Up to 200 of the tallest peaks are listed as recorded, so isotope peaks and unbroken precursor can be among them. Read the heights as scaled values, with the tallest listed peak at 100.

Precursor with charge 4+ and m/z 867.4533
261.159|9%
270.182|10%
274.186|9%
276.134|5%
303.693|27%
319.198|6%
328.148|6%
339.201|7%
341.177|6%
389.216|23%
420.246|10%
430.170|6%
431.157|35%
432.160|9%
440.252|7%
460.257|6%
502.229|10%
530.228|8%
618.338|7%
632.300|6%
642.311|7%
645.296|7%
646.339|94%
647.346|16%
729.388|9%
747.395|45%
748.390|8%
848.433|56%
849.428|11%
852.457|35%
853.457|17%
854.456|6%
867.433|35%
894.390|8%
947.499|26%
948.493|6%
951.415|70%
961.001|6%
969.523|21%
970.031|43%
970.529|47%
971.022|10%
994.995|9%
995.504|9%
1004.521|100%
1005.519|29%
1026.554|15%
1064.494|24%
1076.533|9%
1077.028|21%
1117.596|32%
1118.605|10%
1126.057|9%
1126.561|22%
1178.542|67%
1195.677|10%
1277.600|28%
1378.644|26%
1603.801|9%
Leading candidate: LFQASTVIDKNKNIDGDEYVVIGVTTPETATK
Certainty: 0.90
Matched intensity: 47%; Bond coverage: 14 of 31; Organism: Streptococcus mutans; Measured neutral mass: 3465.784 Da
Identified fragments: [(261.159, "b2"), (270.182, "internal VIG"), (276.134, "internal FQ"), (319.198, "y3"), (328.148, "internal TPE"), (389.216, "b3"), (420.246, "y4"), (460.257, "b4"), (646.339, "y6"), (647.346, "y6 13C"), (729.388, "b7-18"), (747.395, "b7"), (848.433, "y8"), (947.499, "y9"), (994.995, "b18(2+)"), (995.504, "b18(2+) 13C"), (1004.521, "y10"), (1005.519, "y10 13C"), (1076.533, "b19(2+)"), (1077.028, "b19(2+) 13C"), (1117.596, "y11"), (1118.605, "y11 13C"), (1126.057, "b20(2+)"), (1126.561, "b20(2+) 13C"), (1603.801, "y30(2+)")]
Likely also present: LATATVNLGFDDQDVR/2 at m/z 867.94, with y2 274.186, y5 632.300, y7 894.390, y8 951.415, y9 1064.494, y10 1178.542, y11 1277.600, y12 1378.644

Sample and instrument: The analysed material came from Streptococcus mutans serotype C. Recorded for this sample: material: cytoplasmic membrane; medium: Terleckyj defined medium; genotype: srtA deletion. Peptides were generated by digestion with trypsin. The measurements were made on Q Exactive HF.